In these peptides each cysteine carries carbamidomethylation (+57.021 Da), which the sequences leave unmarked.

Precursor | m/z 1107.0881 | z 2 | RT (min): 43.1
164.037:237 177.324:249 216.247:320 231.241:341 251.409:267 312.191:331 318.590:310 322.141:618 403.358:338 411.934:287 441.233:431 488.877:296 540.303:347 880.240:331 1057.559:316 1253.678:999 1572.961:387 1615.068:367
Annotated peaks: 312.191 is internal-PLT; 322.141 is b3; 441.233 is internal-PLTE; 540.303 is internal-PLTEV; 1057.559 is b10; 1253.678 is y10
Proposed peptides:
1) SAYVPLTEVPVVYEYIKDK, probability 60%
2) other, probability 40%
Neutral mass: 2212.162 Da

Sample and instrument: organism=Flavobacterium johnsoniae UW101. Conditions of this sample: strain: UW101; extract: SDS-PAGE gel bands, trypsin digest. The peptides come from proteins digested with trypsin. MS used: Orbitrap Fusion Lumos.